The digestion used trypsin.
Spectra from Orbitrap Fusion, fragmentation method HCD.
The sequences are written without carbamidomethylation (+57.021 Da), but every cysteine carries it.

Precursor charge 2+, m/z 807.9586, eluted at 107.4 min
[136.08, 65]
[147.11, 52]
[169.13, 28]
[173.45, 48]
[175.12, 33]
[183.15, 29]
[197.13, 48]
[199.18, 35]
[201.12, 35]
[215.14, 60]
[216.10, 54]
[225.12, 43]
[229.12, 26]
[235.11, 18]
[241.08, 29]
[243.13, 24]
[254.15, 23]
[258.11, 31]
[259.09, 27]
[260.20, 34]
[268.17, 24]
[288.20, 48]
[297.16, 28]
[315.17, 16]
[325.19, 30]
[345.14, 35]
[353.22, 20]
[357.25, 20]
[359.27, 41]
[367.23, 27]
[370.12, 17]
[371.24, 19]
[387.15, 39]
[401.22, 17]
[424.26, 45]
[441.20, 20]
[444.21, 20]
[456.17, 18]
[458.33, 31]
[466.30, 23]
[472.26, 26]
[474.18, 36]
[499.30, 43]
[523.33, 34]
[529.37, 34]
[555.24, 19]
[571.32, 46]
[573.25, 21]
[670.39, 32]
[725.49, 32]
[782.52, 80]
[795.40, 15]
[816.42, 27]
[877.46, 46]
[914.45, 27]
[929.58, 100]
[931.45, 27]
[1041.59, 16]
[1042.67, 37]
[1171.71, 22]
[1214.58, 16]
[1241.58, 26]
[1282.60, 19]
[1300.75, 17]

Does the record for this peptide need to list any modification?
No modifications to list.

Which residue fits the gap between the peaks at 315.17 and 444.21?
Gap: 129.04 | Match: glutamate (E) | Residue mass: 129.04

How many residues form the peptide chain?
15 residues long.

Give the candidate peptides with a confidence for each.
VSQEEIFGPVAVVIK
How sure: 99%

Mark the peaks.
{"147.11": "y1", "254.15": "internal GPV", "260.20": "y2", "268.17": "internal PVA", "297.16": "b3-H2O", "315.17": "b3", "325.19": "internal GPVA", "345.14": "internal SQE", "359.27": "y3", "367.23": "internal PVAV", "387.15": "internal QEE", "401.22": "internal FGPV", "444.21": "b4", "458.33": "y4", "466.30": "internal PVAVV", "474.18": "internal SQEE", "529.37": "y5", "555.24": "b5-H2O", "573.25": "b5", "725.49": "y7", "782.52": "y8", "929.58": "y9", "1042.67": "y10", "1171.71": "y11", "1300.75": "y12"}

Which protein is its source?
Aldehyde dehydrogenase (NAD) family protein (aldA, D5RD92), residues 383 to 397.

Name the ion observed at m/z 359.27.
m/z: 359.27 | Ion: y3 | Description: the last 3 residues (VIK), charge 1+

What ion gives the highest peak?
That peak, m/z 929.58, is y9: the last 9 residues (FGPVAVVIK), charge 1+.